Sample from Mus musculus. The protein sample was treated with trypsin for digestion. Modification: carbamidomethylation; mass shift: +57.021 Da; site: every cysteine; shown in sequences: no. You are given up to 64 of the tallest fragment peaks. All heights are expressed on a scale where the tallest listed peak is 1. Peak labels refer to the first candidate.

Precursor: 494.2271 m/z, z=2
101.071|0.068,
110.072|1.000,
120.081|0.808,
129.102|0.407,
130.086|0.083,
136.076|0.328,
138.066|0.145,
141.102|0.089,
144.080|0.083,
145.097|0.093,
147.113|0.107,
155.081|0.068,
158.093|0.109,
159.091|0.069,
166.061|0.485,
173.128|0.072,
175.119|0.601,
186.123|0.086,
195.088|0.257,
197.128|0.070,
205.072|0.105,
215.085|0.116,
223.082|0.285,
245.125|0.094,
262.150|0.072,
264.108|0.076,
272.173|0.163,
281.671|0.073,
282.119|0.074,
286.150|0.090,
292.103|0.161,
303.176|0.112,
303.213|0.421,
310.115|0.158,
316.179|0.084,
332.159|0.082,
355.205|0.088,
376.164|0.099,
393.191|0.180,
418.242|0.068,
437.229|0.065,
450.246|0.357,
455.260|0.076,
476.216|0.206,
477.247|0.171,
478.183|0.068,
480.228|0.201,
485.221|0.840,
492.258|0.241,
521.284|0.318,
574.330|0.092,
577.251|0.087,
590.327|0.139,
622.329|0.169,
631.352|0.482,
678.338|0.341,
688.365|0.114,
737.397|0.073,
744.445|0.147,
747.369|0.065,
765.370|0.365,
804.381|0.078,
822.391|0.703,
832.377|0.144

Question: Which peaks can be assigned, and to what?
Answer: y1 +R = 175.119, y2 +S = 262.150, y3 +M = 393.191, y4 +V = 492.258, y5 +W = 678.338, y6 +S = 765.370, y7 +G = 822.391, b1 +[Formyl]-H = 166.061, b2 +G = 223.082, b3 +S = 310.115, y1-NH3 = 158.093, y2-NH3 = 245.125, y3-NH3 = 376.164, y7-H2O = 804.381, b2-H2O = 205.072, b3-H2O = 292.103, b4-H2O = 478.183, b5-H2O = 577.251, a1 = 138.066, a2 = 195.088, a3 = 282.119, precursor-H2O++ = 485.221, imm H = 110.072, imm W = 159.091

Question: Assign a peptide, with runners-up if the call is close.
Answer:
1) [Formyl]-HGSWVMSR | good, 90%

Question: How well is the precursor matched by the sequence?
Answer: Using the theoretical m/z of 494.2269, one obtains an error of +0.4 ppm.